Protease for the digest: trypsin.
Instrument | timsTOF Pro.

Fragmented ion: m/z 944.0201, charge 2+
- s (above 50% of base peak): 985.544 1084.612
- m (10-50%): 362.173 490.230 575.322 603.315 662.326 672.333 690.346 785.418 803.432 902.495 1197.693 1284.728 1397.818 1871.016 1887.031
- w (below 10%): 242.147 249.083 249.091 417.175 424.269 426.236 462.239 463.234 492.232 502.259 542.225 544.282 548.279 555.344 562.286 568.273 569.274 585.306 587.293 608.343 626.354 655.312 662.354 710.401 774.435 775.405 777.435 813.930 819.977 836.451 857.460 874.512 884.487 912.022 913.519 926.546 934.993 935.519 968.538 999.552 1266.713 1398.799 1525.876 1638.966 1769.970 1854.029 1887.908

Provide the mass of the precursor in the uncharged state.
1886.026 Da, i.e. (m/z − 1.00728) × 2.

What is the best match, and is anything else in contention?
TM[+15.9949]LQISIVPIINNWTK (firm, 99%)

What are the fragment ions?
242.147  internal LQ
249.091  b2
362.173  b3
426.236  b4-CH4SO
462.239  a4
490.230  b4
548.279  y4
575.322  a5
585.306  b5-H2O
603.315  b5
626.354  b6-CH4SO
662.326  y5
662.354  a6
672.333  b6-H2O
690.346  b6
775.405  y6
785.418  b7-H2O
803.432  b7
819.977  y14^2
884.487  b8-H2O
902.495  b8
912.022  prec-CH4SO^2
935.519  prec-NH3^2
985.544  y8
999.552  b9
1084.612  y9
1197.693  y10
1266.713  y11-H2O
1284.728  y11
1397.818  y12
1525.876  y13
1638.966  y14
1887.031  prec

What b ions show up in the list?
b2, b3, b4, b5, b6, b7, b8 and b9.